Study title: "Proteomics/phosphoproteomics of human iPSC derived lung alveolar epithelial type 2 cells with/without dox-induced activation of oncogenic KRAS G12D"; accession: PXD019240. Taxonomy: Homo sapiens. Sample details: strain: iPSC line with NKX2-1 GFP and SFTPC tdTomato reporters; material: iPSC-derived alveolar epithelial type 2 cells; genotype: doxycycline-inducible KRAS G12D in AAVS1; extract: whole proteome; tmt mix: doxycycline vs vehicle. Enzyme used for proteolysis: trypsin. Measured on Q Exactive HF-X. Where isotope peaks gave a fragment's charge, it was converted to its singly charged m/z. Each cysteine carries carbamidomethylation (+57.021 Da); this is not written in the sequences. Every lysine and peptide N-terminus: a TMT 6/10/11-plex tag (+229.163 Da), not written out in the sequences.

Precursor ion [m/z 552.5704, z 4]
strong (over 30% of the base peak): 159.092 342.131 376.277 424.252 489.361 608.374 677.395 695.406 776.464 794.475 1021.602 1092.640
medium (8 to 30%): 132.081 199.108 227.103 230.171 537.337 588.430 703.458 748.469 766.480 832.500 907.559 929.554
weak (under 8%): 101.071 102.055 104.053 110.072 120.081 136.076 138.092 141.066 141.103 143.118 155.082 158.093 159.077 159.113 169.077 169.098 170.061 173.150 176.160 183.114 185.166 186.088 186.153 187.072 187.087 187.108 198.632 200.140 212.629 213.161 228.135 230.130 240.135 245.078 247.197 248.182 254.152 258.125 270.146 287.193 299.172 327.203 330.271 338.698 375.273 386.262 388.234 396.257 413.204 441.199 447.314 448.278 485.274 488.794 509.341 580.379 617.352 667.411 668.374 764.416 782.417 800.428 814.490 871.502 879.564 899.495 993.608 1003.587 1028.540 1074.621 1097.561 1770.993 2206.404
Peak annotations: y1 +K = 376.28 | y2 +I = 489.36 | y3 +V = 588.43 | y4 +D = 703.46 | y5 +E = 832.50 | y6 +P = 929.55 | b1 +G = 287.19 | b2 +H = 424.25 | b2^2+ = 212.63 | b3 +I = 537.34 | b4 +A = 608.37 | b5 +S = 695.41 | b6 +V = 794.48 | b7 +L = 907.56 | b8 +N = 1021.60 | b9 +A = 1092.64 | y5-H2O = 814.49 | b5-H2O = 677.40 | b6-H2O = 776.46 | b8-H2O = 1003.59 | b9-H2O = 1074.62 | a2 = 396.26 | a3 = 509.34 | a4 = 580.38 | a5 = 667.41 | a6 = 766.48 | a7 = 879.56 | a8 = 993.61 | int. AS-H2O = 141.07 | int. NA-CO = 158.09 | int. AS = 159.08 | int. SV-CO = 159.11 | int. SV-H2O = 169.10 | int. VL-CO = 185.17 | int. NA = 186.09 | int. SV = 187.11 | int. PE-CO = 199.11 | int. LN-CO = 200.14 | int. VL = 213.16 | int. PE = 227.10 | int. LN = 228.14 | int. AW-CO = 230.13 | int. ED = 245.08 | int. AW = 258.13 | int. LNA = 299.17 | int. VLN = 327.20 | int. PED = 342.13 | int. PEDV = 441.20 | immonium E = 102.06 | immonium H = 110.07 | immonium W = 159.09 | cleaved tag = 230.17
Assignment: GHIASVLNAWPEDVIK
Reliability: 99%
Close rivals: n/a
Chemical formula: C96[13C]8H165N23[15N]2O27; Calculated monoisotopic mass: 2206.2516 Da; Cleavages seen: 15 of 15; From protein: NADP-dependent malic enzyme (ME1, P48163); Taxon: Homo sapiens; Residues the ladder does not order: none